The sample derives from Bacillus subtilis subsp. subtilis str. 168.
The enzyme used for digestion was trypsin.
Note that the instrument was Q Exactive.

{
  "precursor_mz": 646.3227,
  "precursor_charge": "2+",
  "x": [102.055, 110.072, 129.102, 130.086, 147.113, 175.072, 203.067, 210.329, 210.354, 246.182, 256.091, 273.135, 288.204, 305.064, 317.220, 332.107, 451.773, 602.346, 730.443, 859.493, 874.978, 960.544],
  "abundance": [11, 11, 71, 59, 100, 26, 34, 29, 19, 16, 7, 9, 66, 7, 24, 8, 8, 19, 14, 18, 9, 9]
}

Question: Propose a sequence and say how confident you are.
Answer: SDETEKVADAVK 99%

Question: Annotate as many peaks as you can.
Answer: {"y1+": 147.113, "y1-H2O+": 129.102, "y1-NH3+": 130.086, "b2+": 203.067, "a2+": 175.072, "y3+": 317.220, "y6+": 602.346, "y8+": 859.493, "y2+": 246.182, "y7+": 730.443, "immonium E": 102.055, "y9+": 960.544, "b3+": 332.107}

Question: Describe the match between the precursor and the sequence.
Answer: Calculated m/z: 646.3224; error: +0.4 ppm.

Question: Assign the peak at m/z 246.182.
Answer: The peak at m/z 246.182 is assigned to y2+, which represents the last 2 residues (VK), charge 1+.

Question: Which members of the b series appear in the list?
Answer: b2 and b3.

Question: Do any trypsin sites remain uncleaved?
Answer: 1; cleavage was missed after K6.